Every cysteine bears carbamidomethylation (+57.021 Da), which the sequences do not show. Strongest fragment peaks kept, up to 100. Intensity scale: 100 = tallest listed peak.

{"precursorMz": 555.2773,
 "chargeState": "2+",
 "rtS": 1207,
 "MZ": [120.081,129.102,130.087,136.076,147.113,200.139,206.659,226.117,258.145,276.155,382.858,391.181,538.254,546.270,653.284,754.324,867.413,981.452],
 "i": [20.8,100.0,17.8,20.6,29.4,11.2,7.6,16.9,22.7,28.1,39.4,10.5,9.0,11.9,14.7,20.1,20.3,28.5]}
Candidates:
1. KNLTDFDEK (prob. 99%)
Modifications: none; Matched intensity: 82%; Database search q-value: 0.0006; Measured neutral mass: 1108.540 Da
Ion assignments: y1-H2O 129.102, y1 147.113, y8 981.452, y2 276.155, y2-H2O 258.145, imm. F 120.081, y7 867.413, y6 754.324, y1-NH3 130.087, b2-NH3 226.117, y5 653.284, precursor-H2O^2 546.270, y3 391.181, y4 538.254

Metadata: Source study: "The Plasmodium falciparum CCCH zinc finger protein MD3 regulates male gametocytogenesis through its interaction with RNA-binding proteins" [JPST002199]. Recorded for this sample: organism: Plasmodium falciparum. Protein digestion was performed with trypsin. Fragmented using HCD.